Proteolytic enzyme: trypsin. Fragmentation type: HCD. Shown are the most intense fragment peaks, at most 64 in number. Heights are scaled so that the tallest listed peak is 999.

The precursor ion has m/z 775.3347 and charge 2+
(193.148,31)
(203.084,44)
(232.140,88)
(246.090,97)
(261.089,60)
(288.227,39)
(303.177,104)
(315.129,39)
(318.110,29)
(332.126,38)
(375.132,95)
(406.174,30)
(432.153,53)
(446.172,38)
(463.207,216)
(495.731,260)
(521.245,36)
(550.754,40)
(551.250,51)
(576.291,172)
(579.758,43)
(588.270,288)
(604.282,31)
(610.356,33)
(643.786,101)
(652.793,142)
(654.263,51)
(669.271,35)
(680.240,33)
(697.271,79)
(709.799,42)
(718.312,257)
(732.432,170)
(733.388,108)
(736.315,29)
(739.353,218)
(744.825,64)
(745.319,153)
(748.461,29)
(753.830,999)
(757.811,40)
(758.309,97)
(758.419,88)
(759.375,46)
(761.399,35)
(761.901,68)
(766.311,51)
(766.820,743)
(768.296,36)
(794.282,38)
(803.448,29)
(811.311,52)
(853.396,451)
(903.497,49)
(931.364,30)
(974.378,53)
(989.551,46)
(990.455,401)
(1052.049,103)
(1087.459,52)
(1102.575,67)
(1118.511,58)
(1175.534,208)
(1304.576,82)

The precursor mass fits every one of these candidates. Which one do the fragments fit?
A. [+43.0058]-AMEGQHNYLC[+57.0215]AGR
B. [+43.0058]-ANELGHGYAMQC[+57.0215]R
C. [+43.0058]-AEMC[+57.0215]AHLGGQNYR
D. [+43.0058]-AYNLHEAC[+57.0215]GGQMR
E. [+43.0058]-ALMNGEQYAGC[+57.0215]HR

A

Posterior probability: 0.99
Fragment annotation: precursor-NH3^2 = 766.820 | y7 = 853.396 | y8 = 990.455 | y10^2 = 588.270 | y8^2 = 495.731 | y12^2 = 718.312 | y6 = 739.353 | y4 = 463.207 | y10 = 1175.534 | y5 = 576.291 | y11^2 = 652.793 | y3 = 303.177 | y11-H2O^2 = 643.786 | b2 = 246.090 | b3 = 375.132 | y2 = 232.140 | y11 = 1304.576 | b6 = 697.271 | internal-ME = 261.089 | y9 = 1118.511 | b8 = 974.378 | b4 = 432.153 | b7 = 811.311 | b9 = 1087.459 | y9-NH3^2 = 551.250 | y10-NH3^2 = 579.758 | y12-NH3^2 = 709.799 | internal-EGQ = 315.129 | b7-NH3 = 794.282 | internal-MEGQ = 446.172 | a6 = 669.271 | b6-NH3 = 680.240 | internal-MEG = 318.110